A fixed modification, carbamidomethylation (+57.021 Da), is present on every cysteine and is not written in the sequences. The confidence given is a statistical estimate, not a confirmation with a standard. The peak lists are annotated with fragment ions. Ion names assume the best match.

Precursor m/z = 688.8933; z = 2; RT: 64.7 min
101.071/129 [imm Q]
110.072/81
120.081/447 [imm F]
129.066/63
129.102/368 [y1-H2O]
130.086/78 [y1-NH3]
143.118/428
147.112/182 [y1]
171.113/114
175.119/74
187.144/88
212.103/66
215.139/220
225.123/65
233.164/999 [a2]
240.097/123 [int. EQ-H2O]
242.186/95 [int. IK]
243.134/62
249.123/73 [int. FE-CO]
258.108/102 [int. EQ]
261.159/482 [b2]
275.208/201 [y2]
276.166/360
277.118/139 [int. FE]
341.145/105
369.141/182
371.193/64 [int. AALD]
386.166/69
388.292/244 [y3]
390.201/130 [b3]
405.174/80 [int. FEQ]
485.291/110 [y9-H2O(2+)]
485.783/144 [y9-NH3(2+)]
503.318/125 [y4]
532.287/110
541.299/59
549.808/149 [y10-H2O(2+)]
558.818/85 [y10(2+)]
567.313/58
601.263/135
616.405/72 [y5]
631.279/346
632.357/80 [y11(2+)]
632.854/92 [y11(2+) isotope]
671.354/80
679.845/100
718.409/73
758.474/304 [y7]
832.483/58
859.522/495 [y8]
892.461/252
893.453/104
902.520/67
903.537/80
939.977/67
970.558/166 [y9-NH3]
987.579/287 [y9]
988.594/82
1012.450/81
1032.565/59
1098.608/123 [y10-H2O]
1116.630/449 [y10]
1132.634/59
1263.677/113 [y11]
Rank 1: IFEQTAALDIKK, 99%
Modifications: none
Molecular formula: C63H105N15O19
Calculated mass: 1375.7711 Da
Mass error: +0.7 ppm
Matched intensity: 64%
Bonds covered: 10 of 11
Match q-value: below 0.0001
From protein: Rieske [2Fe-2S] oxygenase (BATR1942_02845, A0ABM5LUR7)
Measured neutral mass: 1375.772 Da

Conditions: This one is from Bacillus atrophaeus ATCC 9372. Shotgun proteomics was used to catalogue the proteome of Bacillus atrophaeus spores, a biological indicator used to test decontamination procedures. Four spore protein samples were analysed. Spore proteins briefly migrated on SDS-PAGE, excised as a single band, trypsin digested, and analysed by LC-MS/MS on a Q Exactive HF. Experimental condition: strain: ATCC 9372; material: spores; extract: SDS-PAGE single band, trypsin digest. Digestion was done with trypsin. Note that the instrument was Q Exactive HF.